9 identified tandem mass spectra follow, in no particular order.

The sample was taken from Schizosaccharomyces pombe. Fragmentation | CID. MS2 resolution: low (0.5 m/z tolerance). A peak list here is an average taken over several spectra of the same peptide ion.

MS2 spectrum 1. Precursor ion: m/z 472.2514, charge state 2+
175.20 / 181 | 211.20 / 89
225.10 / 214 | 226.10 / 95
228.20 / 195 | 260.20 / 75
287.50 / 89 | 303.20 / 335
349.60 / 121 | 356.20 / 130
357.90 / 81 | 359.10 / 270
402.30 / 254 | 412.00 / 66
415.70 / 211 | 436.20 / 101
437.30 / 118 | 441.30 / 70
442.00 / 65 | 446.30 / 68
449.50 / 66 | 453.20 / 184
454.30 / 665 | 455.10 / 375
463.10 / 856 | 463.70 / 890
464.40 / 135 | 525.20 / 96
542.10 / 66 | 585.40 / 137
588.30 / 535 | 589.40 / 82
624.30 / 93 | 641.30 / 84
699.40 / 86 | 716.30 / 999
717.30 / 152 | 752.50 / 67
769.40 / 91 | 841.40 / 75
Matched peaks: 175.20 = y1 +R, 303.20 = y2 +Q, 402.30 = y3 +V, 588.30 = y5 +DA, 716.30 = y6 +Q, 415.70 = y7(2+) +N, 228.20 = b2 +LN, 356.20 = b3 +Q, 641.30 = b6 +DAV, 769.40 = b7 +Q, 699.40 = y6-17, 211.20 = b2-17, 453.20 = b4-18, 525.20 = b5-17, 624.30 = b6-17, 752.50 = b7-17, 463.70 = prec-18(2+), 589.40 = y5 iso1, 717.30 = y6 iso1
Matches: {"LNQDAVQR": 0.99}
Mods: none | Theoretical neutral mass: 942.4883 Da

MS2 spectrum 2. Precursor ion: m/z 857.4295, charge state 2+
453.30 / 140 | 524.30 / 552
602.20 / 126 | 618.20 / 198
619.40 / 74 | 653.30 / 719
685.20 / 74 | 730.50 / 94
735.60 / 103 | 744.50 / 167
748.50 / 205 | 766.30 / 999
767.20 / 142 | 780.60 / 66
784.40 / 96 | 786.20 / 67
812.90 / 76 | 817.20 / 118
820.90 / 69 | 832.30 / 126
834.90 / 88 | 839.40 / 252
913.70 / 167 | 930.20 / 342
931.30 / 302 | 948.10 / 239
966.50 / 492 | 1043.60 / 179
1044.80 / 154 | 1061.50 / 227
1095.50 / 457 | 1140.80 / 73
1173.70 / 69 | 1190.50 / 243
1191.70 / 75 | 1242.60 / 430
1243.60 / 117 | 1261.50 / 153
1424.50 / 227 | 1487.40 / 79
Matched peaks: 453.30 = y3 +YDR, 524.30 = y4 +A, 653.30 = y5 +E, 766.30 = y6 +I, 966.50 = y8 +TV, 1095.50 = y9 +E, 1242.60 = y10 +F, 744.50 = y12(2+) +NM, 748.50 = b6, 1061.50 = b9 +TVI, 1190.50 = b10 +E, 1261.50 = b11 +A, 1424.50 = b12 +Y, 735.60 = y12-18(2+), 602.20 = b5-17, 730.50 = b6-18, 832.30 = b7-17, 1043.60 = b9-18, 1173.70 = b10-17, 767.20 = y6 iso1, 1191.70 = b10 iso1
Matches: {"LLNMFETVIEAYDR": 0.99}
Mods: none | Theoretical neutral mass: 1712.8444 Da

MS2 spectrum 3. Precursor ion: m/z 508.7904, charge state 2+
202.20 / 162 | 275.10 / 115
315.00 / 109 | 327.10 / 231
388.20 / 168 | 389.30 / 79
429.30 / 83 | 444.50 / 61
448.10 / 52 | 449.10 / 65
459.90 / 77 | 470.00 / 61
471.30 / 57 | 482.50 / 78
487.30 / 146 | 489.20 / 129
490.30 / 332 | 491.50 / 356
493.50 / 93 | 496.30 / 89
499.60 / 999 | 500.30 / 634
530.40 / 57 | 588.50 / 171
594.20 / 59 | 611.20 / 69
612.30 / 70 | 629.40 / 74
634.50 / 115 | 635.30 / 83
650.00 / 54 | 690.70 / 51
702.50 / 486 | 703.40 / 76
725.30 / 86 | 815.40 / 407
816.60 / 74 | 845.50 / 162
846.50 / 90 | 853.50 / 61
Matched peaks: 275.10 = y2 +QK, 388.20 = y3 +I, 487.30 = y4 +V, 588.50 = y5 +T, 702.50 = y6 +N, 815.40 = y7 +L, 202.20 = b2 +SN, 315.00 = b3 +L, 429.30 = b4 +N, 530.40 = b5 +T, 629.40 = b6 +V, 611.20 = b6-18, 612.30 = b6-17, 725.30 = b7-17, 853.50 = b8-17, 499.60 = prec-18(2+), 703.40 = y6 iso1, 816.60 = y7 iso1
Matches: {"SNLNTVIQK": 0.99}
Mods: none | Theoretical neutral mass: 1015.5662 Da

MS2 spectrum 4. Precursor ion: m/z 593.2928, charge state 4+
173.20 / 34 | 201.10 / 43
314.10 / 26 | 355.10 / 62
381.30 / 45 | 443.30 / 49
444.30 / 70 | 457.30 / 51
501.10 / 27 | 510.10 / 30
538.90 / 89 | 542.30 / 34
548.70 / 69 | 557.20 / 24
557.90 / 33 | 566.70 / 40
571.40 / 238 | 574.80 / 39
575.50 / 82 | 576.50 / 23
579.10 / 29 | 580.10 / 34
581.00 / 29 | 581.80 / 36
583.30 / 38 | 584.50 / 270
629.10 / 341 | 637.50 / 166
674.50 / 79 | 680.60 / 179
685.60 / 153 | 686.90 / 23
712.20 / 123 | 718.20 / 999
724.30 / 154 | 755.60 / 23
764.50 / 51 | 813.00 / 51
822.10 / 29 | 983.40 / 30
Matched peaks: 571.40 = y10(2+), 685.60 = y12(2+) +LD, 764.50 = y14(2+) +GT, 822.10 = y15(2+) +D, 724.30 = y20(3+), 201.10 = b2 +SL, 314.10 = b3 +L, 443.30 = b4 +E, 557.90 = b11(2+), 575.50 = y16-18(3+), 637.50 = y18-18(3+), 718.20 = y20-18(3+), 983.40 = b10-18, 173.20 = a2, 629.10 = y11(2+) or b6
Matches: {"SLLEGEVDGTLDPEM(ox)THGTKPK": 0.90}
Mods: oxidation on M15 | Theoretical neutral mass: 2369.1421 Da

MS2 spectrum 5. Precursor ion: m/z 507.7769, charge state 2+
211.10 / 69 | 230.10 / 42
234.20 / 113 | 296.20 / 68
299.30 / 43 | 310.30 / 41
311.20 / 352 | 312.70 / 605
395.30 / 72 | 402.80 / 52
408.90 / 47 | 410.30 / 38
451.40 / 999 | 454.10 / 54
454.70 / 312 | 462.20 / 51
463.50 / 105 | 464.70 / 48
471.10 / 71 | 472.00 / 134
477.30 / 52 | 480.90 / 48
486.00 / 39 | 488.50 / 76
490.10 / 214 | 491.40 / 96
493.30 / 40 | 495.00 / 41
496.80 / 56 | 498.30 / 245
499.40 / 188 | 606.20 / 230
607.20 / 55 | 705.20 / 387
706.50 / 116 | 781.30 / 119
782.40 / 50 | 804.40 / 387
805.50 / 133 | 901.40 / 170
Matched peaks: 234.20 = y2 +SK, 606.20 = y5 +NEE, 705.20 = y6 +V, 804.40 = y7 +V, 402.80 = y7(2+), 901.40 = y8 +P, 451.40 = y8(2+), 211.10 = b2 +LP, 310.30 = b3 +V, 781.30 = b7, 607.20 = y5 iso1, 782.40 = b7 iso1, 805.50 = y7 iso1
Matches: {"LPVVNEESK": 0.99}
Mods: none | Theoretical neutral mass: 1013.5393 Da

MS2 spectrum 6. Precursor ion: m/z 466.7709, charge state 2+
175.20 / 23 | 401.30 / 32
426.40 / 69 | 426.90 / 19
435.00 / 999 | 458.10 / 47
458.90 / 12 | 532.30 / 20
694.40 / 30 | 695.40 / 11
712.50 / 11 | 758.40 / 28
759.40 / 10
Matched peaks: 175.20 = y1 +R, 401.30 = y3 +LI, 532.30 = b4
Matches: {"RVM(ox)ELIR": 0.90}
Mods: oxidation on M3 | Theoretical neutral mass: 931.5273 Da

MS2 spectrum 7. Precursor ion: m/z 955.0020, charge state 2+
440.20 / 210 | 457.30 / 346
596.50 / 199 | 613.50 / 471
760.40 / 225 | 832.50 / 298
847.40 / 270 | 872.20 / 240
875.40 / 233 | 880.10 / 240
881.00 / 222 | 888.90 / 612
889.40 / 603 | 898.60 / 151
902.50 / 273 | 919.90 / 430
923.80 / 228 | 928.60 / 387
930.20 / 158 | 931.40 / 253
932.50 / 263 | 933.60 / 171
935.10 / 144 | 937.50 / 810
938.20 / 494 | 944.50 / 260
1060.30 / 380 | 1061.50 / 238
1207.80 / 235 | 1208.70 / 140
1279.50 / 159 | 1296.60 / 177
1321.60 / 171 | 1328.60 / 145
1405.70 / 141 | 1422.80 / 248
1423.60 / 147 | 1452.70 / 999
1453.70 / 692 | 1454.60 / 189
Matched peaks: 457.30 = y4, 613.50 = y5 +R, 760.40 = y6 +F, 847.40 = y7 +S, 1060.30 = y9 +VN, 1207.80 = y10 +F, 1321.60 = y11 +N, 1422.80 = y12 +T, 898.60 = y15(2+) +PLY, 1296.60 = b11, 1452.70 = b12 +R, 888.90 = b15(2+) +PNI, 440.20 = y4-17, 944.50 = y8-17, 1405.70 = y12-17, 832.50 = b7-17, 931.40 = b8-17, 1061.50 = y9 iso1, 1208.70 = y10 iso1, 1453.70 = b12 iso1
Matches: {"LPLYTNFVNSFRPNIN": 0.99}
Mods: none | Theoretical neutral mass: 1907.9894 Da

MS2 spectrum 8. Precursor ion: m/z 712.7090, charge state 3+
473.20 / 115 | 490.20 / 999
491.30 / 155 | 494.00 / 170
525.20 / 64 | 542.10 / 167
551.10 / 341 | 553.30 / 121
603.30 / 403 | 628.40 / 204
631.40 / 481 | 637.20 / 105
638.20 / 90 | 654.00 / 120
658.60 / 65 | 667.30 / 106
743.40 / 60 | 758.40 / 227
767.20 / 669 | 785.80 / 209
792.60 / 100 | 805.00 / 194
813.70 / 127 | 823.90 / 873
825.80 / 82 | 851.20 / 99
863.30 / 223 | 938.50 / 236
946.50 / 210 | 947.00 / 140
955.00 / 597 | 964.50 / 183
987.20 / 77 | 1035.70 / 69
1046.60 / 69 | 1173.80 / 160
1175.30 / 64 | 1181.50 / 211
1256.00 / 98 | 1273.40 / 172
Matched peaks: 490.20 = y4, 603.30 = y5 +L, 964.50 = y8 +TFL, 1035.70 = y9 +A, 813.70 = y13(2+), 955.00 = y16(2+) +PSV, 938.50 = b8, 551.10 = b9(2+) +Y, 637.20 = b11(2+) +AT, 767.20 = b13(2+) +FL, 823.90 = b14(2+) +L, 473.20 = y4-17, 628.40 = b11-18(2+), 758.40 = b13-18(2+), 863.30 = y7 or y14(2+), 491.30 = y4 iso1
Matches: {"QVPSVWIQYATFLLNNDK": 0.90}
Mods: none | Theoretical neutral mass: 2135.1051 Da

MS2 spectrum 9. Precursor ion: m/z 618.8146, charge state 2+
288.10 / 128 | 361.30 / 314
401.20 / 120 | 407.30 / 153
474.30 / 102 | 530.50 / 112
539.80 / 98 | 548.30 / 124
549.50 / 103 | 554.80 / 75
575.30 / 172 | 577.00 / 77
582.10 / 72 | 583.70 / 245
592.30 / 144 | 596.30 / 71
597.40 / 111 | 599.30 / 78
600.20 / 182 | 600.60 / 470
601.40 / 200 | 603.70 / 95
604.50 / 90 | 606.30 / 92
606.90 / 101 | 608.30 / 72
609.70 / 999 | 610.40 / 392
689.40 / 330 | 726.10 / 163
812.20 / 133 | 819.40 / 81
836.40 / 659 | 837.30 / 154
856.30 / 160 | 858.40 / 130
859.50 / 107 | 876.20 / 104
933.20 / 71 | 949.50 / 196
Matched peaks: 361.30 = y3 +GER, 474.30 = y4 +L, 575.30 = y5 +T, 689.40 = y6 +N, 836.40 = y7 +F, 949.50 = y8 +I, 539.80 = y9(2+) +E, 288.10 = b3 +SAE, 401.20 = b4 +I, 548.30 = b5 +F, 819.40 = y7-17, 858.40 = b8-18, 609.70 = prec-18(2+), 837.30 = y7 iso1
Matches: {"SAEIFNTLGER": 0.99}
Mods: none | Theoretical neutral mass: 1235.6146 Da